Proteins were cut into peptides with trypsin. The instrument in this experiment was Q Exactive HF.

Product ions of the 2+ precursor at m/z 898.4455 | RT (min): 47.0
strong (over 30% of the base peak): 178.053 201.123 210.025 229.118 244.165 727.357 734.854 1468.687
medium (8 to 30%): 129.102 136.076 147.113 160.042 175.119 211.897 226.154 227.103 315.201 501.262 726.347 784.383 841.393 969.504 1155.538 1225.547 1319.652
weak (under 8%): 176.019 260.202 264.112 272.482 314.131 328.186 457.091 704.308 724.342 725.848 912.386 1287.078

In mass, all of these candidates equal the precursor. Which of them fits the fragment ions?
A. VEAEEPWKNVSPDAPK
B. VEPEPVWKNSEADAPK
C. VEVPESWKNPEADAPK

Option C: VEVPESWKNPEADAPK. Matched b and y fragment ions: 5 for A, 6 for B and 12 for C.

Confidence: almost certain, 99%
Peak annotations: 734.854 y(13)²⁺, 229.118 b(2), 244.165 y(2), 727.357 y(7), 1468.687 y(13), 201.123 a(2), 129.102 y(1)-H2O, 841.393 y(8), 784.383 y(14)²⁺, 227.103 internal-PE, 315.201 y(3), 147.113 y(1), 726.347 y(13)-NH3²⁺, 226.154 y(2)-H2O, 501.262 y(5), 969.504 y(9), 725.848 y(13)-H2O²⁺, 314.131 internal-PES, 328.186 b(3)